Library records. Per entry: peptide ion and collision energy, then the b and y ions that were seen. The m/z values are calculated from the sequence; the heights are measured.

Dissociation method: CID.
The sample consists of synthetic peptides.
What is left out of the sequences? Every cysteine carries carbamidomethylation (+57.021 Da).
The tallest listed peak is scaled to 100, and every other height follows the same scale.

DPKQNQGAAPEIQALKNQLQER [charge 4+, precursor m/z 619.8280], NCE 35
175.12 1 y1
213.09 1 b2
235.12 1 b4^2+
273.16 1 y4^2+
292.15 1 b5^2+
304.16 1 y2
305.84 1 y7^3+
337.19 1 y5^2+
341.18 1 b3
356.17 5 b6^2+
367.21 2 y9^3+
384.69 4 b7^2+
394.21 1 y6^2+
420.20 5 b8^2+
432.22 2 y3
447.59 9 y11^3+
455.72 24 b9^2+
458.25 1 y7^2+
469.24 1 b4
490.61 1 y12^3+
504.25 1 b10^2+
514.80 2 y8^2+
522.96 51 y13^3+
545.30 2 y4
546.64 15 y14^3+
550.31 2 y9^2+
563.97 1 b16^3+
568.77 1 b11^2+
570.32 2 y15^3+
583.28 3 b5
589.32 2 y16^3+
614.34 1 y10^2+
632.01 1 y17^3+
644.67 2 b18^3+
670.89 3 y11^2+
673.36 1 y5
682.36 1 b19^3+
689.34 1 b13^2+
711.34 3 b6
712.71 1 y19^3+
725.05 1 b20^3+
735.41 2 y12^2+
755.41 4 y20^3+
768.06 2 b21^3+
768.36 2 b7
781.40 1 b15^2+
783.93 100 y13^2+
787.41 2 y6
787.76 2 y21^3+
819.45 29 y14^2+
839.40 4 b8
845.45 1 b16^2+
854.97 13 y15^2+
883.48 30 y16^2+
902.47 1 b17^2+
910.44 7 b9
915.50 1 y7
947.51 1 y17^2+
966.50 1 b18^2+
1004.53 1 y18^2+
1007.49 1 b10
1023.04 1 b19^2+
1028.58 1 y8
1068.56 1 y19^2+
1087.07 1 b20^2+
1099.62 1 y9
1132.61 1 y20^2+
1136.53 1 b11
1151.59 1 b21^2+
1227.68 1 y10
1249.62 1 b12
1340.76 1 y11

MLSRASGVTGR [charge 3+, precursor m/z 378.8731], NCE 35
167.10 1 y3^2+
175.12 1 y1
216.63 1 y4^2+
232.14 2 y2
244.64 2 b4^2+
245.13 18 b2
245.14 18 y5^2+
280.15 1 b5^2+
288.66 1 y6^2+
323.67 3 b6^2+
324.18 3 y7^2+
332.16 1 b3
333.19 12 y3
352.18 2 b7^2+
402.23 4 y8^2+
432.26 2 y4
445.74 100 y9^2+
452.24 2 b9^2+
480.75 1 b10^2+
488.26 1 b4
489.28 5 y5
502.29 62 y10^2+
559.30 1 b5
576.31 1 y6
646.33 1 b6
647.35 1 y7
703.36 1 b7
802.42 1 b8
803.45 1 y8
890.48 1 y9

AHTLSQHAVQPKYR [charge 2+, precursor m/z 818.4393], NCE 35
310.15 8 b3
338.18 6 y2
388.20 1 b7^2+
423.24 3 b4
431.25 1 y7^2+
466.28 2 y3
473.25 1 b9^2+
499.78 3 y8^2+
510.27 5 b5
537.28 2 b10^2+
563.33 100 y4
607.33 4 y10^2+
638.33 15 b6
663.87 12 y11^2+
691.39 51 y5
714.39 89 y12^2+
731.38 8 b13^2+
775.38 24 b7
782.92 21 y13^2+
790.46 44 y6
846.42 24 b8
861.49 54 y7
945.49 48 b9
998.55 63 y8
1073.55 75 b10
1126.61 22 y9
1170.60 1 b11
1213.64 45 y10
1298.70 6 b12
1326.73 19 y11
1427.78 14 y12
1461.76 3 b13

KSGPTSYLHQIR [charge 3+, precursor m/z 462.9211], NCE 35
137.08 1 b3^2+
175.12 2 y1
216.13 1 b2
236.13 1 b5^2+
273.16 1 b3
277.16 10 y4^2+
279.65 1 b6^2+
288.20 4 y2
333.71 4 y5^2+
361.18 1 b7^2+
415.24 2 y6^2+
416.26 15 y3
417.72 5 b8^2+
471.26 1 b5
486.25 4 b9^2+
509.28 1 y8^2+
550.28 3 b10^2+
553.32 21 y4
557.80 10 y9^2+
558.29 10 b6
586.31 25 y10^2+
606.82 2 b11^2+
629.83 100 y11^2+
666.40 5 y5
721.35 5 b7
829.47 3 y6
834.44 3 b8
916.50 1 y7
971.49 1 b9
1017.55 1 y8

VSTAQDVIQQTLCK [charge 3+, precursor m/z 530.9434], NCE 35
154.08 1 y2^2+
187.11 10 b2
210.62 1 y3^2+
261.14 4 y4^2+
288.16 4 b3
307.14 8 y2
325.17 3 y5^2+
359.19 5 b4
389.20 17 y6^2+
420.23 10 y3
445.74 13 y7^2+
487.25 18 b5
495.28 16 y8^2+
521.28 100 y4
552.79 6 y9^2+
602.28 11 b6
616.82 35 y10^2+
649.33 15 y5
652.34 4 y11^2+
701.35 62 b7
702.86 26 y12^2+
746.38 7 y13^2+
777.39 19 y6
814.43 13 b8
890.48 3 y7
942.49 3 b9
989.54 1 y8
1070.55 1 b10

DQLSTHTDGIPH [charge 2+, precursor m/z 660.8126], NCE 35
244.09 13 b2
253.13 63 y2
320.16 1 y6^2+
341.66 1 b6^2+
357.18 6 b3
366.21 1 y3
392.19 1 b7^2+
423.24 9 y4
439.21 1 y8^2+
444.21 3 b4
478.21 1 b9^2+
482.73 3 y9^2+
534.75 1 b10^2+
538.26 6 y5
539.27 18 y10^2+
545.26 3 b5
603.30 17 y11^2+
639.31 20 y6
682.32 4 b6
776.37 9 y7
783.36 6 b7
877.42 9 y8
898.39 18 b8
955.41 4 b9
964.45 21 y9
1068.50 100 b10
1077.53 8 y10
1165.55 8 b11

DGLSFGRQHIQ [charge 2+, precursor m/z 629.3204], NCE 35
260.16 8 y2
286.14 2 b3
341.19 1 y5^2+
367.19 1 b7^2+
369.70 1 y6^2+
373.17 2 b4
397.22 4 y3
431.21 1 b8^2+
443.24 4 y7^2+
486.75 19 y8^2+
499.74 88 b9^2+
520.24 23 b5
525.28 2 y4
543.30 7 y9^2+
556.29 100 b10^2+
571.81 56 y10^2+
577.26 1 b6
681.38 2 y5
733.36 4 b7
738.40 15 y6
861.42 10 b8
885.47 11 y7
972.50 8 y8
998.48 36 b9
1085.59 1 y9
1111.56 11 b10
1142.61 1 y10

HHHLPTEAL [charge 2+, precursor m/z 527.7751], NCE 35
203.14 3 y2
263.14 1 b4^2+
275.13 18 b2
332.18 1 y3
362.19 2 b6^2+
412.18 6 b3
426.71 34 b7^2+
433.23 1 y4
459.25 4 y8^2+
462.23 100 b8^2+
530.28 1 y5
622.32 1 b5
643.37 5 y6
723.37 2 b6
780.43 6 y7
852.41 3 b7
917.48 2 y8
923.45 1 b8

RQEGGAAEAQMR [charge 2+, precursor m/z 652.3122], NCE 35
285.17 8 b2
300.15 1 b6^2+
306.16 3 y2
335.67 3 b7^2+
353.17 1 y6^2+
388.69 2 y7^2+
400.19 10 b8^2+
414.21 32 b3
417.20 3 y8^2+
434.22 3 y3
435.71 6 b9^2+
471.23 10 b4
499.74 3 b10^2+
505.26 97 y4
510.23 5 y10^2+
528.25 7 b5
565.26 13 b11^2+
574.26 7 y11^2+
599.29 24 b6
634.30 48 y5
670.33 22 b7
705.33 10 y6
776.37 5 y7
799.37 100 b8
833.39 6 y8
870.41 19 b9
890.41 69 y9
998.47 35 b10
1019.46 19 y10
1129.51 34 b11
1147.52 41 y11

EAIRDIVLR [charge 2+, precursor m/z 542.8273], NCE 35
175.12 22 y1
201.09 3 b2
235.64 1 b4^2+
288.20 11 y2
293.15 1 b5^2+
308.19 1 y5^2+
314.17 1 b3
349.70 1 b6^2+
386.25 2 y6^2+
387.27 13 y3
399.23 1 b7^2+
442.79 7 y7^2+
455.77 1 b8^2+
470.27 14 b4
478.31 100 y8^2+
500.36 77 y4
585.30 60 b5
615.38 31 y5
698.38 6 b6
771.48 1 y6
797.45 31 b7
884.57 1 y7
910.54 53 b8
955.60 1 y8

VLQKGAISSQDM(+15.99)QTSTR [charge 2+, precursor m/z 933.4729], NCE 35
276.17 1 y2
341.22 12 b3
363.20 7 y3
399.25 1 b8^2+
442.76 1 b9^2+
464.25 8 y4
469.31 7 b4
526.33 7 b5
535.23 1 y9^2+
564.31 1 b11^2+
592.30 7 y5
597.37 17 b6
635.29 1 y11^2+
670.81 1 y12^2+
699.32 1 y13^2+
710.46 43 b7
739.34 47 y6
752.38 1 b14^2+
763.37 45 y14^2+
795.89 11 b15^2+
797.49 15 b8
827.40 24 y15^2+
846.42 1 b16^2+
854.37 15 y7
883.94 9 y16^2+
884.52 16 b9
982.43 13 y8
1012.58 8 b10
1069.46 33 y9
1127.61 40 b11
1156.49 100 y10
1269.57 33 y11
1274.64 3 b12
1340.61 19 y12
1397.63 72 y13
1402.70 4 b13
1503.75 3 b14
1525.73 9 y14
1590.78 2 b15
1653.79 1 y15
1691.83 2 b16

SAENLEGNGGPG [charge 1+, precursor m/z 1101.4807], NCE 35
401.18 2 y5
402.16 1 b4
458.20 25 y6
515.25 9 b5
587.24 27 y7
644.29 22 b6
700.33 16 y8
701.31 9 b7
814.37 19 y9
815.35 32 b8
872.37 45 b9
929.40 100 b10
943.41 15 y10
1014.45 1 y11
1026.45 5 b11

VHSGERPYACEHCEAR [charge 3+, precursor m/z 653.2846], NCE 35
237.13 12 b2
246.16 6 y2
268.12 1 y4^2+
324.17 3 b3
375.20 1 y3
381.19 1 b4
401.17 1 y6^2+
499.25 1 b9^2+
510.23 1 b5
516.70 1 y8^2+
535.23 2 y4
579.26 1 b10^2+
643.78 2 b11^2+
646.76 1 y10^2+
666.33 1 b6
672.29 2 y5
712.31 2 b12^2+
724.81 3 y11^2+
763.38 1 b7
789.33 1 y12^2+
792.33 1 b13^2+
801.33 1 y6
817.84 19 y13^2+
856.85 11 b14^2+
861.36 100 y14^2+
926.45 1 b8
961.36 1 y7
997.48 1 b9
1032.40 1 y8
1157.52 1 b10
1286.56 1 b11
1292.51 1 y10

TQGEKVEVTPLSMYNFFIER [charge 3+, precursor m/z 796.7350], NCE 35
230.11 1 b2
287.14 1 b3
304.16 9 y2
356.19 1 y5^2+
413.22 1 y6^2+
416.18 1 b4
417.25 19 y3
436.23 1 b8^2+
486.75 10 b9^2+
494.75 2 y7^2+
535.28 6 b10^2+
544.27 3 b5
560.27 5 y8^2+
564.31 27 y4
591.82 20 b11^2+
603.78 8 y9^2+
635.34 21 b12^2+
643.34 5 b6
660.33 1 y10^2+
700.86 23 b13^2+
708.85 100 y11^2+
711.38 24 y5
759.38 23 y12^2+
772.38 6 b7
782.39 27 b14^2+
825.43 36 y6
839.41 15 b15^2+
871.45 21 b8
873.43 4 y14^2+
912.95 25 b16^2+
922.97 3 y15^2+
972.50 68 b9
987.01 25 y16^2+
988.49 65 y7
1051.54 1 y17^2+
1069.55 2 b10
1080.05 9 y18^2+
1119.53 20 y8
1144.07 1 y19^2+
1182.64 7 b11
1206.56 26 y9
1269.67 4 b12
1319.65 2 y10
1400.71 1 b13
1416.70 9 y11
1517.75 1 y12
1563.77 1 b14